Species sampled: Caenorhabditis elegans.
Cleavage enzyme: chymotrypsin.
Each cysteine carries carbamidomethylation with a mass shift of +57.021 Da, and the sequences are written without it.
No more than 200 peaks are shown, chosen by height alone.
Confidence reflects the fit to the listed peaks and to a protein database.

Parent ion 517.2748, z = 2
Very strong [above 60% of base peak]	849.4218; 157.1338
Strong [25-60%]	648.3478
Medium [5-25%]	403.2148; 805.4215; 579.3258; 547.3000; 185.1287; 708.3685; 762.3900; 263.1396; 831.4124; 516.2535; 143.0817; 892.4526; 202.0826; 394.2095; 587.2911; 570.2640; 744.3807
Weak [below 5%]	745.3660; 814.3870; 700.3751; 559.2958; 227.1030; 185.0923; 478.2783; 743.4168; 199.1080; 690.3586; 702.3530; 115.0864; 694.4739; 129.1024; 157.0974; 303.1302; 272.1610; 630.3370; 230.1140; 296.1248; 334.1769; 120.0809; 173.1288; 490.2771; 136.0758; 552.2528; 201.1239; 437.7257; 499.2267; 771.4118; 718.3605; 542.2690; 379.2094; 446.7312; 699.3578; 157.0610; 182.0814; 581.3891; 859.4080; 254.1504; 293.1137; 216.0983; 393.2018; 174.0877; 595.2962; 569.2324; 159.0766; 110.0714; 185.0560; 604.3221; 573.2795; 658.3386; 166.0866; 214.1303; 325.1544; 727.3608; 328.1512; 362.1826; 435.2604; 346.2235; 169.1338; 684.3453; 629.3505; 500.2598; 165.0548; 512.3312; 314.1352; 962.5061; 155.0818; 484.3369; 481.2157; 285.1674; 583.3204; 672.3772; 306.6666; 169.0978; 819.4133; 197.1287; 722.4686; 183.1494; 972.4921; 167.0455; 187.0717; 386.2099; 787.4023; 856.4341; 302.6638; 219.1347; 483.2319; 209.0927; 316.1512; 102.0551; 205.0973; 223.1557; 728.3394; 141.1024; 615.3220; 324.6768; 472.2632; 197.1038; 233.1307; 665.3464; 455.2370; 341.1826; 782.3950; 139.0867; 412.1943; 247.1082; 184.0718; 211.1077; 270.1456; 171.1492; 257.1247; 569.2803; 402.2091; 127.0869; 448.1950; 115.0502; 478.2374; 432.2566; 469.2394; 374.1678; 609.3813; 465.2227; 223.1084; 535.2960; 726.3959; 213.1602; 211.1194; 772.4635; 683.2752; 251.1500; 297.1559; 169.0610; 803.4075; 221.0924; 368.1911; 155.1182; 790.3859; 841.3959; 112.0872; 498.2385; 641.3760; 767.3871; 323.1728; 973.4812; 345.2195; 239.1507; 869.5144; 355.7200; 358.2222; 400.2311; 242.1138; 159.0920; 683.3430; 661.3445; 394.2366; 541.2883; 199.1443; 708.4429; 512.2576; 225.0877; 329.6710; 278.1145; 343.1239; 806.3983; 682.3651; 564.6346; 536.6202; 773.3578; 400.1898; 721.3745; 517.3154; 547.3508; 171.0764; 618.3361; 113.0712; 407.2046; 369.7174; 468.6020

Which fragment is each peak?
ion	m/z
y(1)+	166.09
y(2)+	263.14
y(3)+	334.18
y(4)+	490.28
y(5)+	547.30
y(6)+	648.35
y(6)++	324.68
y(7)+	762.39
y(8)+	849.42
y(9)+	962.51
b(2)+	185.13
b(3)+	272.16
b(7)+	700.38
b(8)+	771.41
y(6)-H2O+	630.34
y(7)-H2O+	744.38
y(7)-NH3+	745.37
y(8)-H2O+	831.41
b(3)-H2O+	254.15
b(4)-H2O+	368.19
b(5)-H2O+	469.24
b(7)-H2O+	682.37
b(7)-NH3+	683.34
a(2)+	157.13
a(7)+	672.38
a(8)+	743.42
int. AP-CO	141.10
int. TG	159.08
int. AP	169.10
int. IS-CO	173.13
int. SN-CO	174.09
int. SN-H2O	184.07
int. IS	201.12
int. SN	202.08
int. GR	214.13
int. NT	216.10
int. GRA	285.17
int. SNT	303.13
imm R-NH3	112.09
imm F	120.08

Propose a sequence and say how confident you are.
AISNTGRAPF, probability 99%

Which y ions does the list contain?
y1, y2, y3, y4, y5, y6, y7, y8 and y9.